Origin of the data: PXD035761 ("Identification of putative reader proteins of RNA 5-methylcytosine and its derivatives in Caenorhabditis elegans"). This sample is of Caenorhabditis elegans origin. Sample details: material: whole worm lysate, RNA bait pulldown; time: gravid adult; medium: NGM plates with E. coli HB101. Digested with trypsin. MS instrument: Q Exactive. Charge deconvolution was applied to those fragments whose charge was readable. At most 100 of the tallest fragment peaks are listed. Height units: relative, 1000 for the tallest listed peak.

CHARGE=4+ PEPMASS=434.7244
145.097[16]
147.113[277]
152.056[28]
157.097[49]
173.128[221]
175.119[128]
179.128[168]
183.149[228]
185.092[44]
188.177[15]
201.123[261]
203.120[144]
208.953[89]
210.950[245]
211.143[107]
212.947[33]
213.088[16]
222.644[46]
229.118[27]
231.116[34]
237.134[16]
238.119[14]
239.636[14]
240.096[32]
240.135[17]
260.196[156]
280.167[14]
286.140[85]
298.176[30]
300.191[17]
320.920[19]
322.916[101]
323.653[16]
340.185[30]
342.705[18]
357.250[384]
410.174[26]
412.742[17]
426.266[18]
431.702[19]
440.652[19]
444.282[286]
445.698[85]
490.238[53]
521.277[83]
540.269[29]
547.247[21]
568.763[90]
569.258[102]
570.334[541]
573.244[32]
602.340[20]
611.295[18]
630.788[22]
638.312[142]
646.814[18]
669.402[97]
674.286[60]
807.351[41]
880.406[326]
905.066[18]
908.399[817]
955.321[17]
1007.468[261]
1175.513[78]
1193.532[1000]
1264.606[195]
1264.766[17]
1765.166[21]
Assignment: (cam)-TNHYTPHVEGVSPLK, 0.50; TNH(cam)YTPHVEGVSPLK, 0.25
These differ only in where the modification sits.
Neutral mass: 1734.868 Da
Identified fragments for the leading candidate: 147.113: y1+, 260.196: y2+, 357.250: y3+, 179.128: y3++, 444.282: y4+, 222.644: y4++, 410.174: b3+, 573.244: b4+, 674.286: b5+, 908.399: b7+, 1007.468: b8+, 568.763: b9++, 1193.532: b10+, 426.266: y4-H2O+, 445.698: b7-H2O++, 1175.513: b10-H2O+, 880.406: a7+, 157.097: internal GV, 183.149: internal PL-CO, 185.092: internal SP, 201.123: internal VE-CO, 211.143: internal PL, 229.118: internal VE, 237.134: internal HV, 280.167: internal SPL-H2O, 286.140: internal VEG, 298.176: internal SPL